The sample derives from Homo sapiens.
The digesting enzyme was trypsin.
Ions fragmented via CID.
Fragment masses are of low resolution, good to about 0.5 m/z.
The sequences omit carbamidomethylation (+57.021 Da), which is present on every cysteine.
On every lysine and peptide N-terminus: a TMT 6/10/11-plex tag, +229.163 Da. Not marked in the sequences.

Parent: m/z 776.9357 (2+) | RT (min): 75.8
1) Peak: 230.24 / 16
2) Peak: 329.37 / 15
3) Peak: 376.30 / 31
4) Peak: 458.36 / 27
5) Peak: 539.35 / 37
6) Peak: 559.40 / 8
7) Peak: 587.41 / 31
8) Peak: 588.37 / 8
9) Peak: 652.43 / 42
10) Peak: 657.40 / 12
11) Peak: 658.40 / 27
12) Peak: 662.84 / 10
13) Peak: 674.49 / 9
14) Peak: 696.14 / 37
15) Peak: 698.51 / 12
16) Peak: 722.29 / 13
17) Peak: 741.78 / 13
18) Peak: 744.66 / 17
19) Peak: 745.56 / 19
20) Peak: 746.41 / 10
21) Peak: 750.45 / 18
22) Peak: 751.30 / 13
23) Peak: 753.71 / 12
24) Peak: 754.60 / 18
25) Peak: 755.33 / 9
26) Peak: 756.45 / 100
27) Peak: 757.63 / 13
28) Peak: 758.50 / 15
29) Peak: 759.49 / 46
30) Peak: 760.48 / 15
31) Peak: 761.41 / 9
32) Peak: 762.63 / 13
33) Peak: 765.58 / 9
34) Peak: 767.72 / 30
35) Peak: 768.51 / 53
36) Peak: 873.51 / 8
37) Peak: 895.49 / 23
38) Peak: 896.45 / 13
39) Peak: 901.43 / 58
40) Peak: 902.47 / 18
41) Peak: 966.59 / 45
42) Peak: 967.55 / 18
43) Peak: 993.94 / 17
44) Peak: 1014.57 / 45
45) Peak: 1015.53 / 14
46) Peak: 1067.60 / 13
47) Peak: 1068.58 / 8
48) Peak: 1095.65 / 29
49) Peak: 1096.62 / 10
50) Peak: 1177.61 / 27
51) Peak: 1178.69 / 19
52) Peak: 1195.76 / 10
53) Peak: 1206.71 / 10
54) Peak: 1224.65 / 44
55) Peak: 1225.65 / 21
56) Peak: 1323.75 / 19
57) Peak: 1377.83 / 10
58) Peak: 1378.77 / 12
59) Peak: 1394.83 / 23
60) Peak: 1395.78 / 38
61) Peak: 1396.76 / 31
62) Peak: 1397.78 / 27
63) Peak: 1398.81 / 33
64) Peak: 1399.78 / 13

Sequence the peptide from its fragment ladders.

Neutral mass 1551.857 Da (precursor m/z 776.9357, 2+).

Here is the y series, read from the C-terminus and starting from water plus a proton (19.018):
y1 376.30: +357.28 = K(+229.16)
y2 539.35: +163.05 = Y
y3 652.43: +113.08 = L/I
y5 895.49: +243.06 = possibly D + Q, or E + N, or G + W, or R + S
y6 966.59: +71.10 = A
y7 1095.65: +129.06 = E
y8 1224.65: +129.00 = E
Last y -> MH+ (whole peptide): 328.21 = V with the terminal +229.16

b ladder from the N-terminus, baseline proton = 1.007:
b1 329.37: +328.36 = V with the terminal +229.16
b2 458.36: +128.99 = E
b3 587.41: +129.05 = E
b4 658.40: +70.99 = A
b6 901.43: +243.03 = possibly D + Q, or E + N, or G + W, or R + S
b7 1014.57: +113.14 = L/I
b8 1177.61: +163.04 = Y
From the last b ion to the whole peptide (MH+, less water): 357.24 = K(+229.16)

What the steps support is VEEA<gap 243.03>LYK; they leave the rest open. Any L could be I.

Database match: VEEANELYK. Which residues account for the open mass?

The gap of 243.03 is NE, calculated 243.086.
Total: 1551.855 Da calculated, 1551.857 Da from the precursor.

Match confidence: confident
Fragment annotation: b6+ = 901.43 | b7+ = 1014.57 | y6+ = 966.59 | y8+ = 1224.65 | y3+ = 652.43 | y2+ = 539.35 | y1+ = 376.30 | b3+ = 587.41 | parent-H2O++ = 767.72 | y7+ = 1095.65 | b4+ = 658.40 | b2+ = 458.36 | b8+ = 1177.61 | y5+ = 895.49 | y8+ isotope = 1225.65 | b8+ isotope = 1178.69 | y6+ isotope = 967.55 | b6+ isotope = 902.47 | b1+ = 329.37 | b7+ isotope = 1015.53 | y5+ isotope = 896.45 | y7+ isotope = 1096.62 | b5-NH3+ = 755.33 | b3+ isotope = 588.37 | a6+ = 873.51 | a3+ = 559.40